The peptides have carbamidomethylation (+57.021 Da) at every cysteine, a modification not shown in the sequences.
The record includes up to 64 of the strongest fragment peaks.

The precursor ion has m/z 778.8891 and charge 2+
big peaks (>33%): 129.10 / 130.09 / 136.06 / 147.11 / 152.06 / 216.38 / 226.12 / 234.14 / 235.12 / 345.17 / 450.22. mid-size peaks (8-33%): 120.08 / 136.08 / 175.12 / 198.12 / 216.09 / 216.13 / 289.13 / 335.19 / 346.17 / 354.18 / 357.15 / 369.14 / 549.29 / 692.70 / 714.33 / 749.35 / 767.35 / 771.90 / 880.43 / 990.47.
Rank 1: HPQQEFLQVDTSK (firm, 99%)
Modified residues: none
Molecular formula: C68H105N19O23
Intensity explained: 65%
Neutral mass: 1555.764 Da
Order taken from the database: H1-P2, Q3-F6
Peak assignments: y1 (147.11), y2 (234.14), y3 (335.19), y4 (450.22), y5 (549.29), b2 (235.12), b6 (767.35), b7 (880.43), y1-H2O (129.10), y1-NH3 (130.09), y2-H2O (216.13), b3-H2O (345.17), b8-H2O (990.47), int PQ-CO (198.12), int PQ (226.12), int PQQ (354.18), imm(F) (120.08)

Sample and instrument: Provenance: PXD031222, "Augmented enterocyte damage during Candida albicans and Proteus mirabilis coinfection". Species listed for the study: Candida albicans and Proteus mirabilis HI4320. For digestion, trypsin was used. Acquisition instrument: Q Exactive HF.